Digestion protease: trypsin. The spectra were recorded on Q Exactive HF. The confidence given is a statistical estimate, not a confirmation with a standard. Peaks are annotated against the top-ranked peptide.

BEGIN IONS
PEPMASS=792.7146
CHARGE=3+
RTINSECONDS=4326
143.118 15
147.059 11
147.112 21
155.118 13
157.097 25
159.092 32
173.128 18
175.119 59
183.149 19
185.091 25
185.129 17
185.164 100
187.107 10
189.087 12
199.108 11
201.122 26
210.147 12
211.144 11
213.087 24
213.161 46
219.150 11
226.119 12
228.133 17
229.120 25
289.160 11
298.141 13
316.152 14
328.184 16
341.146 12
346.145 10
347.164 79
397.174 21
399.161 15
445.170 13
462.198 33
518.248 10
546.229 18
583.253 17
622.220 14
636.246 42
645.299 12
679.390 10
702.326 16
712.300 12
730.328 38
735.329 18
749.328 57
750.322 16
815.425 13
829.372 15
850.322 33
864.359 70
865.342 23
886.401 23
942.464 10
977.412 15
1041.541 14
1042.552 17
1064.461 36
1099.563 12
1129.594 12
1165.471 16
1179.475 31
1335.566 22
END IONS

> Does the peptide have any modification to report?
Yes, it has propionamide on C17.

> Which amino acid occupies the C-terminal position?
R, arginine.

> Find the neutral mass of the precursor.
First m/z − 1.00728, then × 3: 2375.122 Da.

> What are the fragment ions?
internal VG 157.097 | W immonium 159.092 | internal SL-CO 173.128 | y1 175.119 | internal PS 185.091 | a2 185.164 | internal SL 201.122 | internal PD 213.087 | b2 213.161 | internal LD 229.120 | internal DSL-H2O 298.141 | internal DSL 316.152 | y3 347.164 | internal PSPD 397.174 | y4-NH3 445.170 | y4 462.198 | internal PSPDW 583.253 | y5 636.246 | internal PDWFV 645.299 | internal PDWFVG 702.326 | y6 749.328 | y7 864.359 | b8 942.464 | b9 1041.541 | b9 13C 1042.552 | y9 1064.461 | y10 1179.475 | y12 1335.566

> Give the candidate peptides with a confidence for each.
IVPSPDWFVGVDSLDLC(pam)DGDR (90%)

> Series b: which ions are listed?
b2, b8 and b9.

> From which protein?
Spondin-2 (SPON2, Q9BUD6), residues 155 to 175.